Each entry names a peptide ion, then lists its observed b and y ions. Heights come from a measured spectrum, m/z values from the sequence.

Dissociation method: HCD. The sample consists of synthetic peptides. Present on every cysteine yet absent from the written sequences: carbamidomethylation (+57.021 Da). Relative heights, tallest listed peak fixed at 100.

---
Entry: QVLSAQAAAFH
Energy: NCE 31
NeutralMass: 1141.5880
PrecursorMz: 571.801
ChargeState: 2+
Mz: [156.077, 228.134, 303.145, 322.661, 341.218, 358.180, 374.182, 428.250, 445.219, 458.238, 499.287, 516.257, 644.315, 715.352, 802.384, 915.468, 1014.537]
intensity: [100, 52, 42, 4, 14, 5, 32, 2, 27, 5, 2, 41, 20, 37, 70, 69, 4]
ion: ["y1", "b2", "y2", "y6^2", "b3", "y7^2", "y3", "b4", "y4", "y9^2", "b5", "y5", "y6", "y7", "y8", "y9", "y10"]

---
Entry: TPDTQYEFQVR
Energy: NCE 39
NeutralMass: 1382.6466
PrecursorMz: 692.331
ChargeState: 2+
Mz: [175.119, 199.108, 274.187, 314.135, 402.246, 415.182, 543.241, 549.314, 641.807, 678.357, 706.304, 841.420, 969.479, 1070.526, 1185.553, 1282.606]
intensity: [56, 26, 17, 50, 18, 9, 4, 65, 3, 54, 2, 100, 44, 61, 59, 5]
ion: ["y1", "b2", "y2", "b3", "y3", "b4", "b5", "y4", "y10^2", "y5", "b6", "y6", "y7", "y8", "y9", "y10"]

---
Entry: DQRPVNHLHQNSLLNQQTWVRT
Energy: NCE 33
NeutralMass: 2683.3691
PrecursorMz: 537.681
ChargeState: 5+
Mz: [120.066, 249.127, 276.167, 375.235, 400.194, 409.211, 424.212, 447.225, 476.236, 480.754, 513.931, 549.284, 561.314, 589.640, 596.315, 613.313, 632.326, 662.362, 670.334, 710.358, 713.850, 770.392, 790.421, 826.934, 847.417, 883.956, 960.501]
intensity: [36, 3, 22, 56, 8, 11, 5, 12, 73, 6, 11, 15, 100, 6, 8, 18, 6, 90, 27, 12, 58, 53, 13, 22, 7, 10, 13]
ion: ["y1", "b4^2", "y2", "y3", "b3", "b10^3", "b7^2", "b11^3", "b12^3", "b8^2", "b13^3", "b9^2", "y4", "b15^3", "b5", "b10^2", "b16^3", "y5", "b11^2", "b6", "b12^2", "b13^2", "y6", "b14^2", "b7", "b15^2", "b8"]

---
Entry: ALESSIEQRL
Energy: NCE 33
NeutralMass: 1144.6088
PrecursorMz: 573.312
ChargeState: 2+
Mz: [185.128, 288.203, 314.171, 329.698, 373.214, 401.203, 416.262, 488.235, 545.304, 658.388, 745.420, 832.452, 961.495]
intensity: [58, 7, 14, 1, 2, 6, 33, 2, 61, 30, 48, 100, 97]
ion: ["b2", "y2", "b3", "y5^2", "y6^2", "b4", "y3", "b5", "y4", "y5", "y6", "y7", "y8"]

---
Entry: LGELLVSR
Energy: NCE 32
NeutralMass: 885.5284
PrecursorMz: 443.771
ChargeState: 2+
Mz: [171.113, 175.119, 237.655, 262.151, 300.155, 361.219, 413.239, 474.303, 587.388, 716.430, 773.452]
intensity: [29, 11, 1, 18, 37, 37, 9, 58, 53, 32, 100]
ion: ["b2", "y1", "y4^2", "y2", "b3", "y3", "b4", "y4", "y5", "y6", "y7"]

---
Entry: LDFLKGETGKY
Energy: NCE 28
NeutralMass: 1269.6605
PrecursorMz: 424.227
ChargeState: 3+
Mz: [182.081, 229.118, 310.176, 367.198, 376.187, 391.706, 448.248, 468.245, 521.782, 579.295, 597.288, 654.309, 782.404, 895.488]
intensity: [12, 24, 7, 5, 6, 19, 20, 10, 68, 100, 2, 33, 32, 10]
ion: ["y1", "b2", "y2", "y3", "b3", "y7^2", "y8^2", "y4", "y9^2", "y10^2", "y5", "y6", "y7", "y8"]

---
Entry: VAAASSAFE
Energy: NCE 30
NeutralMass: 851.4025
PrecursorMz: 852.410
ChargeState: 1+
Mz: [148.060, 171.113, 242.150, 295.129, 313.187, 366.166, 400.219, 487.251, 558.288, 611.267, 682.304, 705.357]
intensity: [6, 32, 100, 83, 59, 12, 27, 47, 32, 7, 6, 9]
ion: ["y1", "b2", "b3", "y2", "b4", "y3", "b5", "b6", "b7", "y6", "y7", "b8"]